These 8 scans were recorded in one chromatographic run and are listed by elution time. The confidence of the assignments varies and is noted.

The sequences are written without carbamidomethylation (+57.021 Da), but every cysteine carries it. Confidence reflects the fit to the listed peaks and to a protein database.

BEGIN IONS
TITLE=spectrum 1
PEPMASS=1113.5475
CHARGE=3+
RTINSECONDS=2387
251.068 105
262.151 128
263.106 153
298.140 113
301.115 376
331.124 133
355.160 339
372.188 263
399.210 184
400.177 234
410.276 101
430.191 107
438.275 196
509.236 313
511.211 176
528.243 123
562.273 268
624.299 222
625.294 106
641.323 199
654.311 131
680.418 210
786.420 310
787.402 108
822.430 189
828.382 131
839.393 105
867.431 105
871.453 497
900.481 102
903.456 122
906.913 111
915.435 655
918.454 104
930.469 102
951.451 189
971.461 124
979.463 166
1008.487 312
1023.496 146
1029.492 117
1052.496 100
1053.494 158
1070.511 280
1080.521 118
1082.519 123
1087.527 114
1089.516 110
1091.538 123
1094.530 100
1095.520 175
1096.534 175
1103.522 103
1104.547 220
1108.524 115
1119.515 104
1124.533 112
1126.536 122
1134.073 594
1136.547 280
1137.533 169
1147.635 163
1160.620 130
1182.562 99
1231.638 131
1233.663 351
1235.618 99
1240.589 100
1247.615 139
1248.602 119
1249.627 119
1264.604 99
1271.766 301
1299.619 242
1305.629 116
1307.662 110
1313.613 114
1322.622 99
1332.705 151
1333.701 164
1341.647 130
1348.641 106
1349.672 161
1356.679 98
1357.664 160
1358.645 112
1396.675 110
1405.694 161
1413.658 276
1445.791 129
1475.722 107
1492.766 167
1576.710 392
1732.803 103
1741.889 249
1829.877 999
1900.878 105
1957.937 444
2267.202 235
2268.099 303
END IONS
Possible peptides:
  ADNVQLSENVPLVGAPGVYNYQGEFIYHSR isolated at M+2, 0.95
Order not shown by the fragments: A1-N3, S7-N9, P11-V13, G17-V18, F25-I26, S29-R30
Ion assignments:
mz,ion
262.15,y2+ +SR
399.21,y3+ +H
562.27,y4+ +Y
822.43,y6+ +FI
951.45,y7+ +E
1008.49,y8+ +G
1136.55,y9+ +Q
1299.62,y10+ +Y
1413.66,y11+ +N
1576.71,y12+ +Y
1732.80,y14+ +GV
1829.88,y15+ +P
915.44,y15++
1900.88,y16+ +A
1957.94,y17+ +G
979.46,y17++
1134.07,y20++ +PLV
1348.64,y24++
301.12,b3+ +ADN
400.18,b4+ +V
528.24,b5+ +Q
641.32,b6+ +L
971.46,b9+ +SEN
1070.51,b10+ +V
1119.52,y9-NH3+
906.91,y15-NH3++
1231.64,y22-H2O++
1396.68,y25-NH3++
511.21,b5-NH3+
624.30,b6-NH3+
839.39,b8-H2O+
1052.50,b10-H2O+
1053.49,b10-NH3+
372.19,a4+
331.12,SEN internal
430.19,SENV internal
438.28,PLVGA internal

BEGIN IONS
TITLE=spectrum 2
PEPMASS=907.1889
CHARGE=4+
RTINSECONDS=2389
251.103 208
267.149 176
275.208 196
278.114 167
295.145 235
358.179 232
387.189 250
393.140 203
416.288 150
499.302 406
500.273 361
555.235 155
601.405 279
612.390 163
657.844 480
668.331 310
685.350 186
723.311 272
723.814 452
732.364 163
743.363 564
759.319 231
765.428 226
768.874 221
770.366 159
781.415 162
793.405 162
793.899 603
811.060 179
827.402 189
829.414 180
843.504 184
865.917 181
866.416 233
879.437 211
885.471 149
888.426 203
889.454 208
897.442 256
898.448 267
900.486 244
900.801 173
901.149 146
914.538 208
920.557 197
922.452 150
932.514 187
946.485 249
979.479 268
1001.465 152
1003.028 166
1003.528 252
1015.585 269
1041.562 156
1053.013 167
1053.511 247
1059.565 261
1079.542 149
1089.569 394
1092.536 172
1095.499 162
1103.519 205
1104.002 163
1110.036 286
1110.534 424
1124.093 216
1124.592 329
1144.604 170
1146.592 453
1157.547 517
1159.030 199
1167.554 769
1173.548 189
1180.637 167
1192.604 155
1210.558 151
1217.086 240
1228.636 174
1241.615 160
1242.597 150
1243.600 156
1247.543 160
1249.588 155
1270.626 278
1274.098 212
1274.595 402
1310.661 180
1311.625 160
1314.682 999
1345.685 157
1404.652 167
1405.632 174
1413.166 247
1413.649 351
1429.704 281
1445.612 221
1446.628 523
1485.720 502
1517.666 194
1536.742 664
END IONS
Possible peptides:
  ANSGLELIDYNVDNFNLGHPEAFCSEDGAVVKK isolated at M+3, 0.85
  ANSGLELIDYN(deam)VDNFNLGHPEAFCSEDGAVVKK isolated at M+2, 0.10
Either deamidation, or the instrument picked a heavier isotope.
Order not shown by the fragments: A1-L7, D9-Y10, G18-H19, P20-E21, A22-F23, S25-D27, G28-V31
Ion assignments for the leading candidate:
mz,ion
275.21,y2+ +KK
601.41,y6+
932.51,y9+ +SED
1092.54,y10+ +C
1310.66,y12+ +AF
1536.74,y14+ +PE
768.87,y14++
865.92,y16++ +GH
922.45,y17++ +L
979.48,y18++ +N
1053.01,y19++ +F
1110.04,y20++ +N
1167.55,y21++ +D
1217.09,y22++ +V
1274.10,y23++ +N
1413.17,y25++ +DY
685.35,b7+
1404.65,b13+
1159.03,y21-NH3++
555.24,b6-NH3+
668.33,b7-NH3+
781.42,b8-NH3+
1173.55,b11-NH3+
1445.61,b26-NH3++
387.19,SGLE internal
393.14,DYN internal
866.42,y16++ M+1
1053.51,y19++ M+1
1110.53,y20++ M+1
1274.60,y23++ M+1

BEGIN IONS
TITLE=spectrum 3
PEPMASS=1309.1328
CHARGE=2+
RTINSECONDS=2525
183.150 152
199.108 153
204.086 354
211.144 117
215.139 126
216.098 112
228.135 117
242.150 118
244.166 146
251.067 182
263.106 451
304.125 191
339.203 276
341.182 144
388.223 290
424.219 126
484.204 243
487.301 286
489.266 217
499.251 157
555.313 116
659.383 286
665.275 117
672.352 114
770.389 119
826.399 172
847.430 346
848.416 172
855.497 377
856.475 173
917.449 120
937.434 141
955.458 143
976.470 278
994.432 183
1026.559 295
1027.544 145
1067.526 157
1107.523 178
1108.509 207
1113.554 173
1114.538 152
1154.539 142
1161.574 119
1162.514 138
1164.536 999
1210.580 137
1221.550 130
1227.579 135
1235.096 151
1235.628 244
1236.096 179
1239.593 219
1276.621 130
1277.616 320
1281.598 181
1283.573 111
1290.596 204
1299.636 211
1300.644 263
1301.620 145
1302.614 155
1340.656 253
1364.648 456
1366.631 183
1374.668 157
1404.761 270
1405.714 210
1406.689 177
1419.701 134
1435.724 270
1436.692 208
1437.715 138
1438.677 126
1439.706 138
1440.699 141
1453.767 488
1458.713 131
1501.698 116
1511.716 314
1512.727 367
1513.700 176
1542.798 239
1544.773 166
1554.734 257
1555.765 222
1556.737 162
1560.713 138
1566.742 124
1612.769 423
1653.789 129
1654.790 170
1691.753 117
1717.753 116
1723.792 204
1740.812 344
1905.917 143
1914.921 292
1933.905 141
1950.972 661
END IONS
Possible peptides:
  ESGIDYPIQTFSIGMEGSTDVAAAR isolated at M+2, 0.90
Order not shown by the fragments: E1-Y6, P7-I8, G17-D20, A22-R25
Ion assignments:
mz,ion
388.22,y4+
487.30,y5+ +V
847.43,y9+
976.47,y10+ +E
1107.52,y11+ +M
1164.54,y12+ +G
1277.62,y13+ +I
1364.65,y14+ +S
1511.72,y15+ +F
1612.77,y16+ +T
1740.81,y17+ +Q
1950.97,y19+ +PI
665.28,b6+
1723.79,y17-NH3+
1933.91,y19-NH3+
1235.10,y24-NH3++
484.20,b5-H2O+
242.15,VAA internal
339.20,PIQ internal
1512.73,y15+ M+1

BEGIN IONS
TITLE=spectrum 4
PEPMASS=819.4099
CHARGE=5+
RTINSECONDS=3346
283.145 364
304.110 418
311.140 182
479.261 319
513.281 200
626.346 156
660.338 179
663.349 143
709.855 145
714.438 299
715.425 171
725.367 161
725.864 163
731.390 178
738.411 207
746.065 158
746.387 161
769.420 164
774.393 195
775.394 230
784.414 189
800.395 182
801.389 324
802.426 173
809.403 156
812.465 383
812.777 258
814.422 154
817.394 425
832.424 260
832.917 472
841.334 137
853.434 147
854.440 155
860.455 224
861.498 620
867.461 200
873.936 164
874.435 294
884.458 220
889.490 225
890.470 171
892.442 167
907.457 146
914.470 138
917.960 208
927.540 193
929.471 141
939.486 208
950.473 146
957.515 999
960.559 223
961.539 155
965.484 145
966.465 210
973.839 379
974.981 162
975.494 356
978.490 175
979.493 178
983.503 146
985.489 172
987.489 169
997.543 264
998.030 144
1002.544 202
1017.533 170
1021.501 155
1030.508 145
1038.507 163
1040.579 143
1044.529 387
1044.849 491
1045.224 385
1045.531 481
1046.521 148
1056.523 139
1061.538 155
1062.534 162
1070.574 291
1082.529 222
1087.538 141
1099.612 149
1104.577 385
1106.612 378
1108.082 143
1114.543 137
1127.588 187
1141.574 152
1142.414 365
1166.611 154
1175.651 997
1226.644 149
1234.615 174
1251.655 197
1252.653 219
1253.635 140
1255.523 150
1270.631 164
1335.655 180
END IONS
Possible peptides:
  FYTEEGNWDLVGNNTPIFFIRDPIFFPSFIHTQK isolated at M+3, 0.65
  FYTEEGNWDLVGN(deam)NTPIFFIRDPIFFPSFIHTQK isolated at M+2, 0.10
  FYTEEGNWDLVGNN(deam)TPIFFIRDPIFFPSFIHTQK isolated at M+2, 0.10
Either deamidation, or the instrument picked a heavier isotope.
Ion assignments for the leading candidate:
mz,ion
513.28,y4+
860.46,y7+ +SFI
957.52,y8+ +P
479.26,y8++
1104.58,y9+ +F
1251.66,y10+ +F
731.39,y12++ +PI
1070.57,y17++
1175.65,y19++ +PI
311.14,b2+ +FY
841.33,b7+
1255.52,b10+ +WDL
1087.54,y9-NH3+
1234.62,y10-NH3+
283.15,a2+
1252.65,y10+ M+1

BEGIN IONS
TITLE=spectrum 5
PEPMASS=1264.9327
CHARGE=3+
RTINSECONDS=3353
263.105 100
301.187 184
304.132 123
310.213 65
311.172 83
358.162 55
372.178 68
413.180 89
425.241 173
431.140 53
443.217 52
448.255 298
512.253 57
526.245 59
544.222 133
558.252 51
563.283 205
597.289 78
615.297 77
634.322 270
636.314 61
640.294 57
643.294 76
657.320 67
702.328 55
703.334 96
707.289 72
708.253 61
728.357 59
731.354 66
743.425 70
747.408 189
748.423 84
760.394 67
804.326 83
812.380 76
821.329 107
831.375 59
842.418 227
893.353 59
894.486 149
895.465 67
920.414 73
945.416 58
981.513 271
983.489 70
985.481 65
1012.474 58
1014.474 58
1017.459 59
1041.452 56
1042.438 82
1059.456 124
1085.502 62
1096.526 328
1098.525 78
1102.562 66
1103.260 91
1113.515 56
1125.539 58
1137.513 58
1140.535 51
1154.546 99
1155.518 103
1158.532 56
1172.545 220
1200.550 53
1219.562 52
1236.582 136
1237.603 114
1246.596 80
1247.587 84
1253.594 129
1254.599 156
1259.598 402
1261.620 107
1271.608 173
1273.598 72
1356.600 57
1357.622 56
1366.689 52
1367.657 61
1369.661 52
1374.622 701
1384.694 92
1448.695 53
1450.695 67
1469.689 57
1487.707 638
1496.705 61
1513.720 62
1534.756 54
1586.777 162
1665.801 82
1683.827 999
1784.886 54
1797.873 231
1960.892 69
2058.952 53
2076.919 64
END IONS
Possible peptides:
  IEEATASENNLVLEDADYNPVLDYDSYLAN(deam)FGPK isolated at M+2, 0.90
Order not shown by the fragments: I1-E3, T5-A6, D15-Y27, G32-K34
Ion assignments:
mz,ion
301.19,y3+ +GPK
448.26,y4+ +F
563.28,y5+ +N(deam)
634.32,y6+ +A
747.41,y7+ +L
1140.54,y31+++
372.18,b3+ +IEE
443.22,b4+ +A
615.30,b6+ +TA
702.33,b7+ +S
831.38,b8+ +E
945.42,b9+ +N
1059.46,b10+ +N
1172.55,b11+ +L
1271.61,b12+ +V
1384.69,b13+ +L
1513.72,b14+ +E
526.25,b5-H2O+
597.29,b6-H2O+
1041.45,b10-H2O+
1042.44,b10-NH3+
1154.55,b11-H2O+
1155.52,b11-NH3+
1253.59,b12-H2O+
1254.60,b12-NH3+
1366.69,b13-H2O+
1367.66,b13-NH3+
1496.71,b14-NH3+
1960.89,b18-NH3+
310.21,PVL internal
311.17,NPV internal
358.16,LED internal
425.24,PVLD internal
431.14,EDAD internal
703.33,PVLDYD internal

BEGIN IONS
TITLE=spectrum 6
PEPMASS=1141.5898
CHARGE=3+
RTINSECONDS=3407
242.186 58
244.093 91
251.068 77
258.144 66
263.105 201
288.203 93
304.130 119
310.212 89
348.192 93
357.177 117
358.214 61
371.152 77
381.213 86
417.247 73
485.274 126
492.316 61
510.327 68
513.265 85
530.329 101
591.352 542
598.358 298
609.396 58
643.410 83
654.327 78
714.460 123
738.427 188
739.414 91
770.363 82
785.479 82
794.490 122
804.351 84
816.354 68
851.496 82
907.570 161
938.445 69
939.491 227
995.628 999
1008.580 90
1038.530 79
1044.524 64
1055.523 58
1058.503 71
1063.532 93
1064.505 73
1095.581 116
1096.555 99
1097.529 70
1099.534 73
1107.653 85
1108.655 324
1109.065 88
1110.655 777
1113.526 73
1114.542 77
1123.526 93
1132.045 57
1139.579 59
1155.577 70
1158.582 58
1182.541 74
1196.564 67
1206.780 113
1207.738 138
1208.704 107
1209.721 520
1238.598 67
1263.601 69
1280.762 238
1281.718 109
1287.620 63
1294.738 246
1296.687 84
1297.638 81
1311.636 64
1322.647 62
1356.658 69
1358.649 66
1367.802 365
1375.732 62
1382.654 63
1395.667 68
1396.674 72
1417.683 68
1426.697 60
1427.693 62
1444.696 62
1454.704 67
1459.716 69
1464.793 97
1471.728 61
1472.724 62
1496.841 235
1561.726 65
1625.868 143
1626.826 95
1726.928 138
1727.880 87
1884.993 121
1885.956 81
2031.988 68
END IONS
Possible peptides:
  IAYLN(deam)GLDSPIAGADGQNDAGLSVGSLLFPLFSK isolated at M+1, 0.80
  IAYLNGLDSPIAGADGQN(deam)DAGLSVGSLLFPLFSK isolated at M+1, 0.05
Ion assignments for the leading candidate:
mz,ion
381.21,y3+ +FSK
591.35,y5+ +PL
738.43,y6+ +F
851.50,y7+ +L
1108.66,y10+ +GSL
1294.74,y12+ +SV
348.19,b3+ +IAY
1158.58,b11+
1472.72,b15+
417.25,y7-H2O++
1454.70,b15-H2O+

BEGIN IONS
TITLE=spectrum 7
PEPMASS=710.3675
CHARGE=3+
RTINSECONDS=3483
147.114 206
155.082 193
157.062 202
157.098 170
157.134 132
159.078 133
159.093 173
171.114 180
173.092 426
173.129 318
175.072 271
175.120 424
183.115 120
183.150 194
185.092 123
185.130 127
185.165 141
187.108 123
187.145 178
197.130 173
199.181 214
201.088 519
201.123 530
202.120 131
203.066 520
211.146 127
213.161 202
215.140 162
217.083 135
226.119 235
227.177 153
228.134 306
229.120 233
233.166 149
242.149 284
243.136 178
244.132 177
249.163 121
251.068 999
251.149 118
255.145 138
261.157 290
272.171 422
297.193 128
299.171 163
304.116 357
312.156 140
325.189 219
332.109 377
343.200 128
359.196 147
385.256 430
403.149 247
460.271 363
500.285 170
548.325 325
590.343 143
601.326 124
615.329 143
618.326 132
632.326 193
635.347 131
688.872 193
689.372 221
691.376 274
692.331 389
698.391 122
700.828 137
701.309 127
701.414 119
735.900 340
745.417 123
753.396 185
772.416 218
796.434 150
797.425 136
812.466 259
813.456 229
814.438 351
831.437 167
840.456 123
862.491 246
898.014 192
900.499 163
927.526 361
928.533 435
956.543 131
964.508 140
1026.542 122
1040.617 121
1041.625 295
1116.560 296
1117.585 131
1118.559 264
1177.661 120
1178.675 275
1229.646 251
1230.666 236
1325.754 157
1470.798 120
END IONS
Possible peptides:
  AEENTIGAILCAIHQFVNK isolated at M+1, 0.98
Order not shown by the fragments: A1-E2, E3-I6, G7-I9, A12-I13, Q15-V17
Ion assignments:
mz,ion
147.11,y1+ +K
261.16,y2+ +N
635.35,y5+ +QFV
772.42,y6+ +H
956.54,y8+ +AI
1116.56,y9+ +C
1229.65,y10+ +L
615.33,y10++
1470.80,y13+ +GAI
735.90,y13++
964.51,y17++
201.09,b2+ +AE
244.13,y2-NH3+
343.20,y3-NH3+
618.33,y5-NH3+
173.09,a2+

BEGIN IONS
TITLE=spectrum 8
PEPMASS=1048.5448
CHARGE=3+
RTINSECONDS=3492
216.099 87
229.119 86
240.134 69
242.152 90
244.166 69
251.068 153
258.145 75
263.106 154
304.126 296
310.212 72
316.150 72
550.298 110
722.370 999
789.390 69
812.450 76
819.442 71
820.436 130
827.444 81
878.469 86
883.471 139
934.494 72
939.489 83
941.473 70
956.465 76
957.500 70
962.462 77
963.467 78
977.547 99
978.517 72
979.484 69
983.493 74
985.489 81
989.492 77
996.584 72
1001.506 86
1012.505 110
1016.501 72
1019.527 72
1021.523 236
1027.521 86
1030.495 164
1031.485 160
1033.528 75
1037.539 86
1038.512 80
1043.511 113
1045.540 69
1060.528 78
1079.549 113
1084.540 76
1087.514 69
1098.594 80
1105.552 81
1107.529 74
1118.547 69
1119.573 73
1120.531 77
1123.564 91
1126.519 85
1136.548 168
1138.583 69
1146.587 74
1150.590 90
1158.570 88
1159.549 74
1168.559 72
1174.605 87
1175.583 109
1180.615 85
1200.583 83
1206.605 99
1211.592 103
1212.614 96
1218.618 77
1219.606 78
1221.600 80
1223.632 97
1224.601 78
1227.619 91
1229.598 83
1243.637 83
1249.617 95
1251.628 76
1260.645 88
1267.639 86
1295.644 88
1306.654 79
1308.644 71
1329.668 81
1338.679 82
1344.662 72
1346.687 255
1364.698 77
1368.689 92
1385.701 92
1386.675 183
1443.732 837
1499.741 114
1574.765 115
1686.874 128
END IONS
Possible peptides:
  GGTLQEILALTGVSVEMPPLDSDSETITLR isolated at M+1, 0.90
Order not shown by the fragments: G1-T3, L4-L8, T11-E16, S24-R30
Ion assignments:
mz,ion
819.44,y7+
934.49,y8+ +D
1021.52,y9+ +S
1136.55,y10+ +D
1249.62,y11+ +L
1346.69,y12+ +P
1443.73,y13+ +P
722.37,y13++
1574.77,y14+ +M
216.10,b3+ +GGT
812.45,b8+
883.47,b9+ +A
996.58,b10+ +L
1118.55,y10-H2O+
1329.67,y12-NH3+
240.13,TGV-H2O internal
258.15,TGV internal
316.15,SVE internal

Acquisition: Sample species: Pocillopora acuta. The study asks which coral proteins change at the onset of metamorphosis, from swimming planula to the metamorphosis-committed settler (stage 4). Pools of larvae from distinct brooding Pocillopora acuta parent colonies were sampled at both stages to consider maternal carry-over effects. Conditions of this sample: material: whole larvae (pool of 10); time: stage 4 settler. Proteins were digested with trypsin. MS2 spectra: HCD, acquired on Q Exactive HF.